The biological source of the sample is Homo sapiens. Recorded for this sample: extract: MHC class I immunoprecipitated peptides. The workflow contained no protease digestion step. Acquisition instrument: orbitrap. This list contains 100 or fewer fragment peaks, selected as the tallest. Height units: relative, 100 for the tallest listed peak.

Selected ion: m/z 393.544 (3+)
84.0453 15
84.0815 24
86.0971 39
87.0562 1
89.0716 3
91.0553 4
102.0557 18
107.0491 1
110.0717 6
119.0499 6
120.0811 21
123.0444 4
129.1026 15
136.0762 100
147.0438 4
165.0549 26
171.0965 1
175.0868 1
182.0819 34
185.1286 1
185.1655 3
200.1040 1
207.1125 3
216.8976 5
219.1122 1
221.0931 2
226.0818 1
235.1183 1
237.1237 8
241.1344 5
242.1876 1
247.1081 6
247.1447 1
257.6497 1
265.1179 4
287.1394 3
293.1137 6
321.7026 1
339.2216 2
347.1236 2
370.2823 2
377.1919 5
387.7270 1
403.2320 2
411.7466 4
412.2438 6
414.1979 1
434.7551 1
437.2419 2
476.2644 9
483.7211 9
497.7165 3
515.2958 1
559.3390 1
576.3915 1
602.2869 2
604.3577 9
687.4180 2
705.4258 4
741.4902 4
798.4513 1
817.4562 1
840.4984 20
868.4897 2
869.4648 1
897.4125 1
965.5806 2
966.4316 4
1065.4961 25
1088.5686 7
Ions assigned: 182.0819 -> y1, 242.1876 -> b2, 370.2823 -> b3, 705.4258 -> b6, 868.4897 -> b7, 434.7551 -> b7++, 293.1137 -> y2-H2O, 687.4180 -> b6-H2O, 840.4984 -> a7, 237.1237 -> internal-TY-CO, 247.1081 -> internal-TY-H2O, 265.1179 -> internal-TY, 84.0453 -> immonium E-H2O, 84.0815 -> immonium K-NH3, 86.0971 -> immonium L/I, 102.0557 -> immonium E, 120.0811 -> immonium F, 136.0762 -> immonium Y
Top hit: KLKSFTYEY
How sure: almost certain, 98%
Modifications: none; Share of listed intensity explained: 59%; Bond coverage: 5 of 8; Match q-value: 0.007; Source protein: Ankyrin repeat domain-containing protein 11 (ANKRD11, Q6UB99); Taxon: Homo sapiens; Precursor neutral mass: 1177.610 Da; Order not fixed by the main ion series: K1-L2, S4-T6